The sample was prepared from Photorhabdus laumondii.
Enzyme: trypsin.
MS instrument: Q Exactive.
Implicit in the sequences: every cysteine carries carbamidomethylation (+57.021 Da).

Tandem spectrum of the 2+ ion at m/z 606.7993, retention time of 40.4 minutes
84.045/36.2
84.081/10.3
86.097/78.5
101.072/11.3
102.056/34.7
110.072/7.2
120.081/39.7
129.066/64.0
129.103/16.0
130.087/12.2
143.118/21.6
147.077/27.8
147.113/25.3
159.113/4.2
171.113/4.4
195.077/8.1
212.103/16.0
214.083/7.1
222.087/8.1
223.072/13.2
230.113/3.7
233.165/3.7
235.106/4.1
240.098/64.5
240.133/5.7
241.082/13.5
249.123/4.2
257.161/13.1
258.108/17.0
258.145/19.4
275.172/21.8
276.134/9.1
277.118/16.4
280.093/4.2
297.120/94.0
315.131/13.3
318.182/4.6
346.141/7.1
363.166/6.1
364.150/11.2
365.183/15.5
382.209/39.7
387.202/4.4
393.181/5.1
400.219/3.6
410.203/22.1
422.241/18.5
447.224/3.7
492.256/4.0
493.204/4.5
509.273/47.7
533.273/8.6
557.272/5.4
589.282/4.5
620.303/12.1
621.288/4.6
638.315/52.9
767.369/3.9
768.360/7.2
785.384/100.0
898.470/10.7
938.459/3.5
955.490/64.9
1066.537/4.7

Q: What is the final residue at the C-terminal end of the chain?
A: Lysine (K).

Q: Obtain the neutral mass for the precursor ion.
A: The m/z less the proton mass (1.00728), all multiplied by 2, is 1211.584 Da.

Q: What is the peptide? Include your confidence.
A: {"EQGLFESFQK": "confident"}

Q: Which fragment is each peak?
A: 147.113 [y1 +K] | 275.172 [y2 +Q] | 422.241 [y3 +F] | 509.273 [y4 +S] | 638.315 [y5 +E] | 785.384 [y6 +F] | 898.470 [y7 +L] | 955.490 [y8 +G] | 258.108 [b2 +EQ] | 315.131 [b3 +G] | 129.103 [y1-H2O] | 130.087 [y1-NH3] | 257.161 [y2-H2O] | 258.145 [y2-NH3] | 620.303 [y5-H2O] | 621.288 [y5-NH3] | 767.369 [y6-H2O] | 768.360 [y6-NH3] | 533.273 [y9-H2O²⁺] | 240.098 [b2-H2O] | 241.082 [b2-NH3] | 297.120 [b3-H2O] | 410.203 [b4-H2O] | 557.272 [b5-H2O] | 102.056 [a1] | 230.113 [a2] | 143.118 [int(GL-CO)] | 171.113 [int(GL)] | 235.106 [int(SF)] | 249.123 [int(FE-CO)] | 276.134 [int(FQ)] | 277.118 [int(FE)] | 318.182 [int(GLF)] | 346.141 [int(FES-H2O)] | 363.166 [int(SFQ)] | 364.150 [int(FES)] | 447.224 [int(GLFE)] | 84.045 [immonium E-H2O] | 84.081 [immonium K-NH3] | 86.097 [immonium L/I] | 101.072 [immonium Q] | 120.081 [immonium F]

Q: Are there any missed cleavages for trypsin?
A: Count: 0.

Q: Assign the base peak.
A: The peak at m/z 785.384 comes from y6, that is, the last 6 residues (FESFQK), charge 1+.